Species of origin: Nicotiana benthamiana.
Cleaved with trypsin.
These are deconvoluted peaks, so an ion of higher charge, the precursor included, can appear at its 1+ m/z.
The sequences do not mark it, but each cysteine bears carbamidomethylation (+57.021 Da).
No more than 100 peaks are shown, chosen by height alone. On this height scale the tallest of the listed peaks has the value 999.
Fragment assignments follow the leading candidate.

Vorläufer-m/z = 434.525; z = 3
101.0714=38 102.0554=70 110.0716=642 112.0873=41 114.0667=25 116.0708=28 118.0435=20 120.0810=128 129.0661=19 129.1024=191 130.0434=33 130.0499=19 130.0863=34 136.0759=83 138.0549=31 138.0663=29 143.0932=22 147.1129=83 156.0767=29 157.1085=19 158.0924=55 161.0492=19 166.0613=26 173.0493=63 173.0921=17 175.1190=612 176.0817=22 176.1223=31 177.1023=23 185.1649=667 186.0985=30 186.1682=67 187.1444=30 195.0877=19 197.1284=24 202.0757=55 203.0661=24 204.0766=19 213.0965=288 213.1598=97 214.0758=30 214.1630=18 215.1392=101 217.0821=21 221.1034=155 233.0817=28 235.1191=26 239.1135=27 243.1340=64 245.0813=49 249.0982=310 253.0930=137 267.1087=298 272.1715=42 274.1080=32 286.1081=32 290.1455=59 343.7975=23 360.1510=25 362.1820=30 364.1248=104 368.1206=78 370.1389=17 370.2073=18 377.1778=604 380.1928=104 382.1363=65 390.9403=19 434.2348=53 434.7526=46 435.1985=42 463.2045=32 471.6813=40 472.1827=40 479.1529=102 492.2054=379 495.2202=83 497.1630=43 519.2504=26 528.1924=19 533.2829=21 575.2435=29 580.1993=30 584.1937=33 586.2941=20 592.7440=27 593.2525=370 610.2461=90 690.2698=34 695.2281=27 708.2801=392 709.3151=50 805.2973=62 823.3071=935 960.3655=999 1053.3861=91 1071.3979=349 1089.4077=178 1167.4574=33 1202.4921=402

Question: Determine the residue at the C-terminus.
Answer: Arginine, written R.

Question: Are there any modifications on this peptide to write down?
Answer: Modifications to report: none.

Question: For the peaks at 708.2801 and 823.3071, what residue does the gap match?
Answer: With a residue mass of 115.0269, aspartate (D) matches the gap of 115.0270.

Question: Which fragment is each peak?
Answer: 175.1190: y_1, 290.1455: y_2, 377.1778: y_3, 492.2054: y_4, 593.2525: y_5, 708.2801: y_6, 823.3071: y_7, 960.3655: y_8, 1089.4077: y_9, 1202.4921: y_10, 213.1598: b_2, 709.3151: b_6, 157.1085: y_1-H2O, 158.0924: y_1-NH3, 360.1510: y_3-NH3, 575.2435: y_5-H2O, 690.2698: y_6-H2O, 805.2973: y_7-H2O, 471.6813: y_8-H2O^2, 1071.3979: y_9-H2O, 592.7440: y_10-H2O^2, 185.1649: a_2, 203.0661: internal-DS, 215.1392: internal-LE-CO, 217.0821: internal-DT, 239.1135: internal-EH-CO, 243.1340: internal-LE, 249.0982: internal-EH-H2O, 253.0930: internal-HD, 267.1087: internal-EH, 362.1820: internal-LEH-H2O, 364.1248: internal-EHD-H2O, 368.1206: internal-HDD, 380.1928: internal-LEH, 382.1363: internal-EHD, 495.2202: internal-LEHD, 497.1630: internal-EHDD, 102.0554: immonium E, 110.0716: immonium H, 112.0873: immonium R-NH3, 176.1223: y_1 13C, 186.1682: a_2 13C, 214.1630: b_2 13C, 472.1827: y_8-H2O^2 13C

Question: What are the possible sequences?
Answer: VLEHDDTDSDR
Probability: 0.99

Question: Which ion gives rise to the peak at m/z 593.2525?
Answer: The peak at m/z 593.2525 is y_5: the last 5 residues (TDSDR), charge 1+.

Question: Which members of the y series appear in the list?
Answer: y1, y2, y3, y4, y5, y6, y7, y8, y9 and y10.